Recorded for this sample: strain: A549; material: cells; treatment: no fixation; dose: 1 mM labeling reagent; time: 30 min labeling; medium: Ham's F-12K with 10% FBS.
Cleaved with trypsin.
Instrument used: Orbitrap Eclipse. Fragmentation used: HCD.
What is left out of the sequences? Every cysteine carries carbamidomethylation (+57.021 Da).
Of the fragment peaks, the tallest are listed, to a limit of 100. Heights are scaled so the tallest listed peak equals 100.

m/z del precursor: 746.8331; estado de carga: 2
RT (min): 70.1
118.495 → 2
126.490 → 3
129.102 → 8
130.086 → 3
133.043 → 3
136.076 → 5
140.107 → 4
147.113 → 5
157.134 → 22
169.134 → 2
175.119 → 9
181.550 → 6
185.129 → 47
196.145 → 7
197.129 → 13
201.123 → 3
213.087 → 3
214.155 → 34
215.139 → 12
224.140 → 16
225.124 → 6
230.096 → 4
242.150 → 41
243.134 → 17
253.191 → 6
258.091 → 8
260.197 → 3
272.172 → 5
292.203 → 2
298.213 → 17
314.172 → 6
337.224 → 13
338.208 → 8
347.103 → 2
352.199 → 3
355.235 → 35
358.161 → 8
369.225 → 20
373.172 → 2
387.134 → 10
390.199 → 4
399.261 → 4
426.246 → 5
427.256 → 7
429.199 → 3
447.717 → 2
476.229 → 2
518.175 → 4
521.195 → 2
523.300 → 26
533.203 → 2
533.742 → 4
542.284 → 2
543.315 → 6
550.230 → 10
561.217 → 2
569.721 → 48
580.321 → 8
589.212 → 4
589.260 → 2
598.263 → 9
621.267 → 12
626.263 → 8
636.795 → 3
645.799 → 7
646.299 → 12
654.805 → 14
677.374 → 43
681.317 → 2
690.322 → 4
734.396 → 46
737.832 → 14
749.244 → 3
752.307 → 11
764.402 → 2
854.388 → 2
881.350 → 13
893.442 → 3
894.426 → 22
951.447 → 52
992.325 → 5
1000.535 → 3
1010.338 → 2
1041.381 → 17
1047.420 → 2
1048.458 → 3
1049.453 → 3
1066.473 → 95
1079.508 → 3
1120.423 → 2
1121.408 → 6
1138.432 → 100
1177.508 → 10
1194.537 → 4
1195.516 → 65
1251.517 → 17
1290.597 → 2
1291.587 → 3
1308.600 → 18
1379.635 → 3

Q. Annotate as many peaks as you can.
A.
147.11	y(1)
390.20	y(3)
550.23	y(4)
621.27	y(5)
752.31	y(6)
881.35	y(7)
1041.38	y(8)
521.20	y(8) 2+
1138.43	y(9)
569.72	y(9) 2+
1251.52	y(10)
626.26	y(10) 2+
242.15	b(2)
355.24	b(3)
129.10	y(1)-H2O
130.09	y(1)-NH3
373.17	y(3)-NH3
533.20	y(4)-NH3
1120.42	y(9)-H2O
1121.41	y(9)-NH3
224.14	b(2)-H2O
225.12	b(2)-NH3
337.22	b(3)-H2O
338.21	b(3)-NH3
854.39	b(7)-H2O
214.16	a(2)
737.83	p-H2O 2+
387.13	int PCE
518.18	int PCEM
589.21	int PCEMA
749.24	int PCEMAC
133.04	Imm-C(cam)

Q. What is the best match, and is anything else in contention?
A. QLLPCEMACNEK
Probability: 0.99
Other possibilities: nothing close
Likely co-fragmented peptide: LALEDGCGPGPGPPR (2+), giving y(1) 175.12, b(2) 185.13, y(2) 272.17, b(3) 298.21, y(3) 369.23, y(4) 426.25, b(4) 427.26, y(5) 523.30, b(5) 542.28, y(6) 580.32, y(7) 677.37, y(8) 734.40, y(9) 894.43, y(10) 951.45, y(11) 1066.47, y(12) 1195.52, y(13) 1308.60, y(14) 1379.64